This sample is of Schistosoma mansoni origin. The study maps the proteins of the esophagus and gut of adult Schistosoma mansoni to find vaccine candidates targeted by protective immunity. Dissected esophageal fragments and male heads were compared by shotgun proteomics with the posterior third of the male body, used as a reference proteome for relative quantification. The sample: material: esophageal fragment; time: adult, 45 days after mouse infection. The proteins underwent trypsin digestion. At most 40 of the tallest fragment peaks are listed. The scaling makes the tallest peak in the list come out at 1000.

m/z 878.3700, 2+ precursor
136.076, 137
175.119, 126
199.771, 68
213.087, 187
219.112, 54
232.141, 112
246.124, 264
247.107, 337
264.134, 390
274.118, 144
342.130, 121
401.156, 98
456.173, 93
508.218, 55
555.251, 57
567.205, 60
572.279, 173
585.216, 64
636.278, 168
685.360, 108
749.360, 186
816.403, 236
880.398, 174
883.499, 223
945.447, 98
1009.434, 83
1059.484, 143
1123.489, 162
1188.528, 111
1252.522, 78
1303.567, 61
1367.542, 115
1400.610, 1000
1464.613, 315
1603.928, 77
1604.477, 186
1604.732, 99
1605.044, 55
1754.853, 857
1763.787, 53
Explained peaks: imm(Y) = 136.08, y1 = 175.12, y2 = 232.14, a2 = 264.13, b2-H2O = 274.12, internal PDE = 342.13, internal PDEN = 456.17, y4 = 508.22, y5-CH4SO = 572.28, internal PDENE = 585.22, y5 = 636.28, y6-CH4SO = 685.36, y6 = 749.36, y7-CH4SO = 816.40, y7 = 880.40, y8-CH4SO = 945.45, y8 = 1009.43, y9-CH4SO = 1059.48, y9 = 1123.49, y10-CH4SO = 1188.53, y10 = 1252.52, y11 = 1367.54, y12-CH4SO = 1400.61, y12 = 1464.61
Candidate: QYPDENEMIQM[Oxidation]EGR - very strong
Elemental formula: C71H110N20O28S2
Error: +0.8 ppm
Matched intensity: 62%
Bonds covered: 11 of 13
Protein match: Erythrocyte membrane protein, putative (A0A5K4F7L8)
Protein positions: 1112-1125
Observed mass: 1754.725 Da
Order not shown by the fragments: Q1-Y2, M11-E12